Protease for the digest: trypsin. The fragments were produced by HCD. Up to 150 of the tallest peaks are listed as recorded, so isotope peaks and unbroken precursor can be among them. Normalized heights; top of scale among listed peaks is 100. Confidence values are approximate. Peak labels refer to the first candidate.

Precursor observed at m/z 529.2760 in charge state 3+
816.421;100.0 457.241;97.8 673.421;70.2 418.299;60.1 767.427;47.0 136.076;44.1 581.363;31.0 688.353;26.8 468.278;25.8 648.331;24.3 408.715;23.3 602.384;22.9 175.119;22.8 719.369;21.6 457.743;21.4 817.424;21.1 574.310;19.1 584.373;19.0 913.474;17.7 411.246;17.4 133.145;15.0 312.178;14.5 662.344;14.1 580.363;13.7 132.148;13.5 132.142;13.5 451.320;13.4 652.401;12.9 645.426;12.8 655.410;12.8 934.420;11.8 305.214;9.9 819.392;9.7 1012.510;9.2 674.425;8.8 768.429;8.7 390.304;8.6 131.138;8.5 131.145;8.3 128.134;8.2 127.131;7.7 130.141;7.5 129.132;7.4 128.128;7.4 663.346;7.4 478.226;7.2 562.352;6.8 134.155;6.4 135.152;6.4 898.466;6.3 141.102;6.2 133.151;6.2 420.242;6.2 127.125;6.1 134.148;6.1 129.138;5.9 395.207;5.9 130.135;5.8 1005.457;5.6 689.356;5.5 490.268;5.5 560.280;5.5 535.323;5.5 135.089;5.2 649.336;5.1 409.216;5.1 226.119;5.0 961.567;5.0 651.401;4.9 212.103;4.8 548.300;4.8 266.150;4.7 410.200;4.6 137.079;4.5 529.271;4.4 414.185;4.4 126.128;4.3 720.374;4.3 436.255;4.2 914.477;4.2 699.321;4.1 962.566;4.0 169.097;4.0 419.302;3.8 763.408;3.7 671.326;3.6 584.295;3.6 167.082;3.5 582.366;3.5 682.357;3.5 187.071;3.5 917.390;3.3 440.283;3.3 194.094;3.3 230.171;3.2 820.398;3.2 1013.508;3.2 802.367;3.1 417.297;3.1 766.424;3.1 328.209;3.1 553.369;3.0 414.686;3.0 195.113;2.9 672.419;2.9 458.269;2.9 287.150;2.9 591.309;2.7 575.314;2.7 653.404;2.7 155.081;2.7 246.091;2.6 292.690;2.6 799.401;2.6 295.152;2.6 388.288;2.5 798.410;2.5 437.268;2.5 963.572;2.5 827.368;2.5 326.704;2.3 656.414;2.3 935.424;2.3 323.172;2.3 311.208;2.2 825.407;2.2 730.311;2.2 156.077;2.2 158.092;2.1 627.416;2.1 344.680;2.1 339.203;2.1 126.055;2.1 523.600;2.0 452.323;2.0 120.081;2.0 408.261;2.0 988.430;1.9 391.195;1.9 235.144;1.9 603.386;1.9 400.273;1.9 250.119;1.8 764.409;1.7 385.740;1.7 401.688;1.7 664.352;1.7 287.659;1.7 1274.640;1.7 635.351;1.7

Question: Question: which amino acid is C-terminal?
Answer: That is arginine (R).

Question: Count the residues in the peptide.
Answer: The peptide is 10 residues long.

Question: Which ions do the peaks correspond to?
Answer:
y1 +R 175.12
y2 +H 312.18
y3 +V 411.25
y4 +Y 574.31
y4++ 287.66
y5 +N 688.35
y5++ 344.68
y6 +M 819.39
y6++ 410.20
y7 +D 934.42
y8 +A 1005.46
b1 +[TMTpro]-Y 468.28
b2 +L 581.36
b3 +A 652.40
b4 +D 767.43
b5 +M 898.47
b6 +N 1012.51
b8 +YV 1274.64
y1-NH3 158.09
y2-NH3 295.15
y5-NH3 671.33
y6-NH3 802.37
y6-NH3++ 401.69
y7-NH3 917.39
y8-NH3 988.43
a1 440.28
a2 553.37
precursor-NH3+++ 523.60
imm Y 136.08
intact tag 305.21
reporter 126.13
reporter 127.13
reporter 127.13
reporter 128.13
reporter 128.13
reporter 129.13
reporter 129.14
reporter 130.14
reporter 130.14
reporter 131.14
reporter 131.15
reporter 132.14
reporter 132.15
reporter 133.15
reporter 133.15
reporter 134.15
reporter 134.16
reporter 135.15
imm Y 13C 137.08
y4 13C 575.31
b2 13C 582.37
b3 13C 653.40
y5 13C 689.36
b4 13C 768.43
y6 13C 820.40
y7 13C 935.42
b6 13C 1013.51

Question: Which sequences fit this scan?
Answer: [TMTpro]-YLADMNYVHR
P(correct): 0.99
Also possible: none found